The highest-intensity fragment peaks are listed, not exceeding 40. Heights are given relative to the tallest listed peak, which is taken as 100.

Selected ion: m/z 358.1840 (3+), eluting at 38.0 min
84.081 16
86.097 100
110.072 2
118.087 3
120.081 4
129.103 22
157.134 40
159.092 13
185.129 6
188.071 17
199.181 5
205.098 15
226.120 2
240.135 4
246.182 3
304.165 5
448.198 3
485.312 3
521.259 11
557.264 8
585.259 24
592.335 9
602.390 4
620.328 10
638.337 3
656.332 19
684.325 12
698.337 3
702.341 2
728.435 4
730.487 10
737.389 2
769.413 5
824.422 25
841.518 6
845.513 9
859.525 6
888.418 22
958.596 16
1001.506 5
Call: ALSGM(ox)RHVW
Conf.: near certain
Chemical formula: C47H73N15O12S; Precursor error: +1.7 ppm; Cleavages seen: 4 of 8; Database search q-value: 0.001; Source protein: tRNA (guanine(6)-N(2))-methyltransferase THUMP3 (THUMPD3, Q9BV44); Location: 454-462; Organism: Homo sapiens; Neutral mass: 1071.530 Da; Order taken from the database: S3-H7
What each peak is:
Imm-L/I	86.097
Imm-H	110.072
a2	157.134
Imm-W	159.092
b2	185.129
y1	205.098
y2	304.165
SGM(ox)R internal	448.198
y6-CH4SO	737.389
y7-CH4SO	824.422
y7	888.418
y8	1001.506

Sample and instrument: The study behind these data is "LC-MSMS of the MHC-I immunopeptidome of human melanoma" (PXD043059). Taxon: Homo sapiens. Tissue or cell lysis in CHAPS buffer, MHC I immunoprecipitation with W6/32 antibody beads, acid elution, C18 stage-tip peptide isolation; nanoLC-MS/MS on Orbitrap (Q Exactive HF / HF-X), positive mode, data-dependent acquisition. Sample details: extract: MHC class I immunoprecipitated peptides. Proteolytic digestion was not part of the sample preparation.